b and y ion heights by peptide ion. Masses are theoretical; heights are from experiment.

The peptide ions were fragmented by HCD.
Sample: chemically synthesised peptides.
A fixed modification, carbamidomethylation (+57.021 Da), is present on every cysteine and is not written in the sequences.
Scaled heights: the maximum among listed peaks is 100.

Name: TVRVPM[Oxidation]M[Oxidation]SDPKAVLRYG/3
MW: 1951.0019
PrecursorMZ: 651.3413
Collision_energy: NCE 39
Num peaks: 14
201.123 8 b2
239.103 5 y2
350.694 8 b6++
357.224 11 b3
403.748 21 y7++
452.274 44 y8++
456.293 9 b4
508.288 13 y4
607.356 28 y5
678.393 100 y6
700.381 5 b6
806.488 31 y7
903.541 26 y8
1049.475 7 b9

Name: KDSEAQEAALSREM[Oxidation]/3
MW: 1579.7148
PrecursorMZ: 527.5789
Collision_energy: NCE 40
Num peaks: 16
166.053 61 y1
244.129 11 b2
326.160 6 y5++
394.675 11 b7++
451.197 10 y3
460.204 20 b4
522.254 4 b10++
531.241 36 b5
538.229 100 y4
651.313 55 y5
722.350 57 y6
788.342 36 b7
793.387 16 y7
859.379 17 b8
922.430 8 y8
930.416 6 b9

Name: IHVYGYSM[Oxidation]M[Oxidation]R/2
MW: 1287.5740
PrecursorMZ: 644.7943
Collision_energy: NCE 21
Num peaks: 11
251.150 82 b2
350.219 76 b3
513.282 17 b4
556.222 4 y4
570.303 3 b5
588.252 42 y9++
719.285 4 y5
733.367 5 b6
776.307 29 y6
939.370 85 y7
1038.438 100 y8

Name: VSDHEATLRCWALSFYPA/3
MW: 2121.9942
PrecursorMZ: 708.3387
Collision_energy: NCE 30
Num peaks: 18
187.108 100 y2
350.171 5 y3
439.194 2 b4
568.236 5 b5
585.272 1 b10++
639.273 2 b6
678.312 5 b11++
713.830 19 b12++
740.321 1 b7
768.393 1 y7
770.372 18 b13++
813.888 25 b14++
887.422 10 b15++
968.954 7 y16++
1009.506 1 b9
1355.616 1 b11
1426.653 1 b12
1539.737 1 b13

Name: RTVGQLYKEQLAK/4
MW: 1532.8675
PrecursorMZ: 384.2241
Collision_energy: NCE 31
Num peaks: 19
147.113 54 y1
207.627 4 b4++
218.150 44 y2
258.156 100 b2
331.234 22 y3
357.224 78 b3
358.719 30 y6++
414.246 95 b4
440.250 71 y7++
459.293 14 y4
496.792 22 y8++
538.298 2 b9++
542.305 71 b5
588.335 62 y5
589.332 21 y10++
655.389 4 b6
716.430 53 y6
818.452 3 b7
879.493 15 y7

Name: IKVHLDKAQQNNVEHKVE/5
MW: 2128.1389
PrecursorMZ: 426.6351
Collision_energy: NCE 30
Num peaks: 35
148.060 67 y1
239.660 7 b4++
242.186 9 b2
247.129 17 y2
256.645 31 y4++
296.202 4 b5++
321.166 6 y5++
341.255 5 b3
345.210 15 b9+++
353.716 5 b6++
366.184 15 y9+++
370.701 14 y6++
375.224 65 y3
425.910 11 b11+++
463.925 20 b12+++
478.314 20 b4
484.743 12 y8++
512.283 100 y4
513.590 7 y13+++
517.311 5 b9++
548.773 11 y9++
551.285 17 y14+++
581.341 10 b10++
585.648 10 b15+++
596.971 35 y15+++
612.802 8 y10++
629.994 17 y16+++
638.362 22 b11++
641.325 56 y5
648.321 9 y11++
695.383 13 b12++
706.425 5 b6
712.368 5 y12++
740.394 10 y6
826.424 7 y14++

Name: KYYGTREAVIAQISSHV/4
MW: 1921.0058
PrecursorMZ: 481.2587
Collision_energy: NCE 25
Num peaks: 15
118.086 30 y1
215.108 4 y4++
255.145 18 y2
271.650 4 y5++
342.177 7 y3
418.228 5 b11+++
429.209 67 y4
485.243 18 b8++
534.777 98 b9++
542.293 52 y5
591.319 100 b10++
626.838 63 b11++
670.352 10 y6
690.867 46 b12++
741.389 9 y7

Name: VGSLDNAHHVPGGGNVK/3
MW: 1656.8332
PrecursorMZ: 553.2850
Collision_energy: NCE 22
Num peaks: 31
147.113 2 y1
157.097 21 b2
244.129 10 b3
246.181 1 y2
314.674 54 y7++
357.213 2 b4
364.208 3 y8++
432.738 4 y9++
466.223 23 b9++
472.240 8 b5
501.267 42 y10++
515.757 100 b10++
531.289 3 y6
536.786 4 y11++
564.283 2 b11++
586.283 1 b6
592.794 1 b12++
593.807 13 y12++
628.341 82 y7
651.321 33 y13++
657.320 1 b7
706.837 3 b15++
707.863 18 y14++
727.410 3 y8
751.379 44 y15++
756.371 3 b16++
779.890 70 y16++
794.379 2 b8
864.469 1 y9
931.438 6 b9
1030.506 10 b10

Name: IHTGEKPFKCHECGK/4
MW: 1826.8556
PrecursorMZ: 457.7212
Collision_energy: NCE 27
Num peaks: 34
147.113 6 y1
204.134 3 y2
251.150 35 b2
315.637 3 y5++
333.682 1 b6++
352.198 5 b3
364.165 6 y3
382.208 2 b7++
388.176 39 y9+++
395.652 4 y6++
409.219 2 b4
430.874 9 y10+++
445.892 4 b11+++
459.700 4 y7++
488.907 1 b12+++
492.896 11 y12+++
493.208 4 y4
519.790 1 b9++
526.578 100 y13+++
533.234 13 y8++
538.262 14 b5
542.250 1 b13+++
561.257 5 b14+++
572.264 55 y14+++
581.760 66 y9++
630.266 6 y5
645.808 5 y10++
666.357 3 b6
710.329 1 y11++
738.840 6 y12++
789.364 3 y13++
790.297 5 y6
918.392 2 y7
1162.513 1 y9

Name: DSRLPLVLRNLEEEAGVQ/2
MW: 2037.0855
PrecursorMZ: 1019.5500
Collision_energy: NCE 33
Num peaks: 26
147.076 10 y1
203.066 1 b2
246.145 2 y2
303.166 1 y3
359.167 9 b3
374.203 2 y4
472.251 4 b4
503.246 1 y5
525.825 2 b9++
582.846 2 b10++
639.388 1 b11++
682.388 2 b6
703.909 9 b12++
768.431 7 b13++
781.457 3 b7
832.952 11 b14++
868.471 3 b15++
894.541 2 b8
896.981 7 b16++
918.521 2 y16++
946.515 10 b17++
962.037 100 y17++
1050.642 1 b9
1144.559 1 y10
1257.643 1 y11
1566.849 1 y14

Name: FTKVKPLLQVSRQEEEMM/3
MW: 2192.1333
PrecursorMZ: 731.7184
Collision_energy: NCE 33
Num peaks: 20
150.058 88 y1
249.123 16 b2
281.099 40 y2
377.218 21 b3
407.763 5 b7++
410.141 7 y3
464.305 5 b8++
476.287 63 b4
604.382 8 b5
699.435 23 b12++
827.986 12 b14++
859.434 7 y14++
892.507 37 b15++
957.028 100 b16++
973.016 6 y16++
1022.548 19 b17++
1023.540 8 y17++
1039.418 14 y8
1138.487 13 y9
1266.545 9 y10

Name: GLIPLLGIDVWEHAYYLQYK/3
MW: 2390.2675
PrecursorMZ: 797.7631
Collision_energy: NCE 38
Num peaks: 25
147.113 47 y1
171.113 75 b2
284.197 42 b3
310.176 100 y2
381.250 72 b4
438.235 28 y3
494.334 20 b5
543.274 18 y8++
551.319 34 y4
607.418 1 b6
607.796 1 y9++
700.835 6 y10++
714.382 29 y5
750.370 5 y11++
807.883 5 y12++
864.425 1 y13++
877.445 32 y6
892.936 7 y14++
948.483 30 y7
949.478 21 y15++
1085.542 32 y8
1214.584 15 y9
1400.663 17 y10
1499.732 2 y11
1614.759 4 y12

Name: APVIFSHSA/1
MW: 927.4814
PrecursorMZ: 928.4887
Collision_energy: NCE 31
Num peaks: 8
169.097 38 b2
268.166 100 b3
314.146 91 y3
381.250 65 b4
401.178 52 y4
548.246 47 y5
661.330 41 y6
839.441 34 b8

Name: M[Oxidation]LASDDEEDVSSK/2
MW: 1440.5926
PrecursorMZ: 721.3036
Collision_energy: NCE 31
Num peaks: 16
147.113 8 y1
234.145 13 y2
261.127 95 b2
321.177 34 y3
332.164 65 b3
419.196 6 b4
420.245 17 y4
534.223 3 b5
535.272 16 y5
664.315 11 y6
793.357 11 y7
908.384 19 y8
1023.411 26 y9
1110.443 82 y10
1181.480 100 y11
1294.564 8 y12